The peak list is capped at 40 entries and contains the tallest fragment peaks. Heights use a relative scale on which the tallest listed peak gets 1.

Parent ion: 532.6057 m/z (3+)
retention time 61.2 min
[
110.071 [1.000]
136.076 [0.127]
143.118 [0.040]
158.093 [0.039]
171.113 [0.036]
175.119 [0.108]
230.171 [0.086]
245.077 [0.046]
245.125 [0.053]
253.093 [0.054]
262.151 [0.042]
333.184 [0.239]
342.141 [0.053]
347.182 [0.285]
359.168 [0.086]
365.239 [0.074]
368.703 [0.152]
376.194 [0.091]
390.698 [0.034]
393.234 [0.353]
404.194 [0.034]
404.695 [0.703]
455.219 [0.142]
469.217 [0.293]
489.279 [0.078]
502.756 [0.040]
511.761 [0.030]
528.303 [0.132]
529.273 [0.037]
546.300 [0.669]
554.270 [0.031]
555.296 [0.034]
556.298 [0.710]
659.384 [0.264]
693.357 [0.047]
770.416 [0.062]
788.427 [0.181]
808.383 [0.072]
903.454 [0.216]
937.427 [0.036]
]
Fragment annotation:
  110.07 H immonium
  136.08 Y immonium
  143.12 internal IG-CO
  158.09 y1-NH3
  171.11 internal IG
  175.12 y1
  230.17 intact tag
  245.08 internal DE
  245.13 y2-NH3
  253.09 internal HD
  262.15 y2
  347.18 b3²⁺
  359.17 y3-NH3
  365.24 a1
  376.19 y3
  393.23 b1
  404.70 b4²⁺
  469.22 b5²⁺
  489.28 y4
  528.30 a2
  529.27 y5-NH3
  546.30 y5
  554.27 b7²⁺
  556.30 b2
  659.38 y6
  693.36 b3
  770.42 y7-H2O
  788.43 y7
  808.38 b4
  903.45 y8
  937.43 b5
Top hit: (tmt)-YYHDEIGLNSR [confident, 99%]
Mods: a TMT 6/10/11-plex tag on the N-terminus
Calculated monoisotopic mass: 1594.7943 Da
Explained intensity: 89%
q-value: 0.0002
Protein's organism: Synechococcus elongatus
Precursor neutral mass: 1594.795 Da

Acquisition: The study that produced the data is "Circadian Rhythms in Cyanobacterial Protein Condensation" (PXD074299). organism=Synechococcus elongatus PCC 7942 = FACHB-805. The sample: strain: PCC 7942; time: dawn; extract: soluble supernatant fraction. Peptides were produced with trypsin as the protease. Instrument: Orbitrap Fusion Lumos, HCD.